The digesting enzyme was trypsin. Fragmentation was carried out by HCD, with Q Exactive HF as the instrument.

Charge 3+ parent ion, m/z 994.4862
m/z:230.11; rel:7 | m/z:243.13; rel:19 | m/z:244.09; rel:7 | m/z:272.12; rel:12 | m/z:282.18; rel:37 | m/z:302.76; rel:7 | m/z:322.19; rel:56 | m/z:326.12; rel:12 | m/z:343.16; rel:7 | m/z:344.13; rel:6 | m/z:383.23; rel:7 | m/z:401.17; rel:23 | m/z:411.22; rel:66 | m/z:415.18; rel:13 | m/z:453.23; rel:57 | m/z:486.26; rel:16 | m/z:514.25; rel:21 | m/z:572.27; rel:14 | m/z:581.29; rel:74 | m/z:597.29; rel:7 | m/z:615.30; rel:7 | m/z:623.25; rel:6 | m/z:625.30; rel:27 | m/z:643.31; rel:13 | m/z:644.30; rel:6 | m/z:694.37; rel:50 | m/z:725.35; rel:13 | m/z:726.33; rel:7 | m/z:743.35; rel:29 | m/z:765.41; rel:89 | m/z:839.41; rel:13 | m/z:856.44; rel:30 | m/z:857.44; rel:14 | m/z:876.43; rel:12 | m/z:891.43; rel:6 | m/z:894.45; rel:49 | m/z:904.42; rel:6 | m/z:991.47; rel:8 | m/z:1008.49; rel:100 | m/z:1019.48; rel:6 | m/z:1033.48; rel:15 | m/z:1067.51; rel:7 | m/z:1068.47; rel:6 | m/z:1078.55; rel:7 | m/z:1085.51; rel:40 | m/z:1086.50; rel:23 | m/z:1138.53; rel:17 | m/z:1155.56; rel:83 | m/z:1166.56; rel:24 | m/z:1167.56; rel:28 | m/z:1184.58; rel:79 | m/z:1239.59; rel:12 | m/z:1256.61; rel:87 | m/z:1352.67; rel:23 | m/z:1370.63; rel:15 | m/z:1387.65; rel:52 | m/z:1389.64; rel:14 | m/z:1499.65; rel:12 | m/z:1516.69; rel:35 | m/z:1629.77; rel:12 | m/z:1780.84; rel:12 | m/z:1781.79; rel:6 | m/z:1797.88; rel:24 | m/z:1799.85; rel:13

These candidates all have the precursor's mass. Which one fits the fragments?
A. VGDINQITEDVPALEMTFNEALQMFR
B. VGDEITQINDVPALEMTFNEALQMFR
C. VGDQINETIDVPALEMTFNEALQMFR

B, that is, VGDEITQINDVPALEMTFNEALQMFR. Matching the b and y ions to the spectrum gives 17 for A, 22 for B and 17 for C.

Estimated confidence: 99%
Annotation:
y8 1008.49
y6 765.41
y10 1256.61
y9 1155.56
b11 1184.58
y4 581.29
int(PALE) 411.22
y3 453.23
y2 322.19
y11 1387.65
y5 694.37
y7 894.45
b10 1085.51
int(PAL) 282.18
y12 1516.69
b8 856.44
b7 743.35
b11-NH3 1167.56
b11-H2O 1166.56
y15 1797.88
b4 401.17
b13 1352.67
b5 514.25
int(EI) 243.13
y9-NH3 1138.53
a5 486.26
y11-NH3 1370.63
int(GDEI) 415.18
b8-NH3 839.41
b7-H2O 725.35
int(PALEMT) 643.31
b3 272.12
y13 1629.77
y10-NH3 1239.59
y7-H2O 876.43
y15-NH3 1780.84
y8-NH3 991.47
b6-H2O 597.29
b7-NH3 726.33
int(TQ) 230.11
int(IND) 343.16
b10-H2O 1067.51
b6 615.30
int(NE) 244.09
b10-NH3 1068.47